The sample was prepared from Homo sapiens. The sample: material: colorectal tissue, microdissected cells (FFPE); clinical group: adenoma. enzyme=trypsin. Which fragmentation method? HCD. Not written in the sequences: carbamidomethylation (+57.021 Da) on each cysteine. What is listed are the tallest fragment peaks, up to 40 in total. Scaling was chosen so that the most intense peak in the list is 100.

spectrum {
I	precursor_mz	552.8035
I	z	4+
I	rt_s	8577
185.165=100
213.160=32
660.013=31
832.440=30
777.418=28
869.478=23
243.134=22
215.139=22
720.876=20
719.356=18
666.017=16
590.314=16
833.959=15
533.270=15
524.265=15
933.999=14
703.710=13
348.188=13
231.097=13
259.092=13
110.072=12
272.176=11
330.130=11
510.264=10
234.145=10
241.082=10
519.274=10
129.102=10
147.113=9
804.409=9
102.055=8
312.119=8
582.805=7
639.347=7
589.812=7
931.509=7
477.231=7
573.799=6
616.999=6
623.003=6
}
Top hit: VLEEALLSREHVLELENSK
Probability: 0.99
Mods: none | Elemental formula: C96H162N26O33 | Monoisotopic mass: 2207.1798 Da | Explained intensity: 80% | Backbone bonds with an ion: 15 of 18 | From protein: A-kinase anchor protein 1, mitochondrial (AKAP1, Q92667) | Protein positions: 214-232 | Observed mass: 2207.185 Da
Assigned peaks: a2 at 185.17, b2 at 213.16, y7 at 832.44, y13²⁺ at 777.42, y15²⁺ at 869.48, internal-LE at 243.13, internal-LE-CO at 215.14, y12²⁺ at 720.88, y6 at 719.36, y17³⁺ at 666.02, y5 at 590.31, y14²⁺ at 833.96, y16²⁺ at 934.00, y18³⁺ at 703.71, y3 at 348.19, internal-EE-CO at 231.10, internal-EE at 259.09, imm. H at 110.07, internal-EEA at 330.13, y2 at 234.15, internal-EE-H2O at 241.08, y1-H2O at 129.10, y1 at 147.11, imm. E at 102.06, internal-EEA-H2O at 312.12, b11²⁺ at 639.35, y8 at 931.51, y4 at 477.23, y16³⁺ at 623.00